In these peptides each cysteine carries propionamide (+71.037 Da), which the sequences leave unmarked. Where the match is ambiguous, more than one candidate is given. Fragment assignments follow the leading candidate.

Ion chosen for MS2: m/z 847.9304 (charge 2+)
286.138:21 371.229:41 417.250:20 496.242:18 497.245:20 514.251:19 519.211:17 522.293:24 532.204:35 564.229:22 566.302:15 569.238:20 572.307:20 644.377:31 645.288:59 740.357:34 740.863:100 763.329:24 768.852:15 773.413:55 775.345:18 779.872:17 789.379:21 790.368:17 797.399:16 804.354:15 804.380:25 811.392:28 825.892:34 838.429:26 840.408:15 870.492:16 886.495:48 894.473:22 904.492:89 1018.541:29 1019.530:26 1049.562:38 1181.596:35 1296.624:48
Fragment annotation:
y7+ 904.492
y10+ 1296.624
y9+ 1181.596
y8+ 1018.541
y4+ 522.293
b3+ 286.138
b5+ 514.251
b5-H2O+ 496.242
Candidates, best first:
  LDGIDYNPWVEFVK	strong
Modified residues: none
Chemical formula: C81H115N17O23
Matched intensity: 24%
Backbone bonds with an ion: 6 of 13
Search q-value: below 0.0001
Source protein: Kynurenine--oxoglutarate transaminase 1 (KYAT1, Q16773)
Taxon: Homo sapiens

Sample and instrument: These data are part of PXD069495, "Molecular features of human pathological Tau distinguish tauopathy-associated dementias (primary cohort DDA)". The sample analysed here came from Homo sapiens. The sample: material: cerebral cortex; clinical group: chronic traumatic encephalopathy; extract: sarkosyl-insoluble fraction. Peptides were produced with trypsin as the protease. Instrument | timsTOF Pro.